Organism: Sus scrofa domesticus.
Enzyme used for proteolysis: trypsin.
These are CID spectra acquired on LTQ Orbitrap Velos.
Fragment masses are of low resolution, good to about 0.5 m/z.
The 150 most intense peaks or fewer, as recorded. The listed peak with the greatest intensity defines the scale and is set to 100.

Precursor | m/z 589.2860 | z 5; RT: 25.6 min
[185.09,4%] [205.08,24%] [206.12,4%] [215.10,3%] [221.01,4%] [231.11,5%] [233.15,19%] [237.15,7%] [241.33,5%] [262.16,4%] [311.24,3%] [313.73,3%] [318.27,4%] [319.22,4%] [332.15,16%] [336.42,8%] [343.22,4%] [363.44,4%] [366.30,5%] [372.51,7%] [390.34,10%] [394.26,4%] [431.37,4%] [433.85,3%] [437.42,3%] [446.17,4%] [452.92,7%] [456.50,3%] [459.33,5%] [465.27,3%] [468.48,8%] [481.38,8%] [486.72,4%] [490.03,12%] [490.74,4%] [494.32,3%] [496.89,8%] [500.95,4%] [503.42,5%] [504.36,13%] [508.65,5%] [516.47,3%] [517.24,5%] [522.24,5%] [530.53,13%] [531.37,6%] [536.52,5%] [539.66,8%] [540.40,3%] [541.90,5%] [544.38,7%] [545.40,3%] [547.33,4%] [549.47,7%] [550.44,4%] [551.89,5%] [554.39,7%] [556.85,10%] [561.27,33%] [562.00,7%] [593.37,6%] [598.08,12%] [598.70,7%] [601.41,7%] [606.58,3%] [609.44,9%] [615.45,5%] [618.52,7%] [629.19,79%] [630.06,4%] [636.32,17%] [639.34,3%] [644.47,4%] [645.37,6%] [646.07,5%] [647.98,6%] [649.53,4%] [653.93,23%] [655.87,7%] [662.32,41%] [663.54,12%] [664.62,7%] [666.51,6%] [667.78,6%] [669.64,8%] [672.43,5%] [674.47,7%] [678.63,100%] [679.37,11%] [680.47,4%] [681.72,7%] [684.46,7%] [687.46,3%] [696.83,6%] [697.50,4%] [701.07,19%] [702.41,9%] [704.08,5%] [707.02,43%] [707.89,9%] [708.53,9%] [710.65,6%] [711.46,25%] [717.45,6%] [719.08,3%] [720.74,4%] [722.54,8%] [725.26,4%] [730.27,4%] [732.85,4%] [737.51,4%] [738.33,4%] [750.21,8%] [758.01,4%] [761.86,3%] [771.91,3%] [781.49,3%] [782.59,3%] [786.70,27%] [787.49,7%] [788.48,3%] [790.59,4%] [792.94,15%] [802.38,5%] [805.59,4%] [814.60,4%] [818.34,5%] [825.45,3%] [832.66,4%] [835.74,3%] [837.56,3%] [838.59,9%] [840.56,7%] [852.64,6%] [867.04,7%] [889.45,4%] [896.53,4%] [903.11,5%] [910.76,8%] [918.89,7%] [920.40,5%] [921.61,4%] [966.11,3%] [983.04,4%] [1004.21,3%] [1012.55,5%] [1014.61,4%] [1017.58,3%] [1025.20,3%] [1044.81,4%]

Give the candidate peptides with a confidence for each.
1. TMVVHEKPDDLGRGGNEESTKTGNAGSR (99%)

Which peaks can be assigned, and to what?
262.16  y(2)
390.34  y(4)
504.36  y(5)
561.27  y(6)
662.32  y(7)
490.03  y(10)++
636.32  y(19)+++
707.02  y(21)+++
233.15  b(2)
332.15  b(3)
825.45  b(7)
679.37  b(6)-H2O
205.08  a(2)
680.47  b(6)-H2O 13C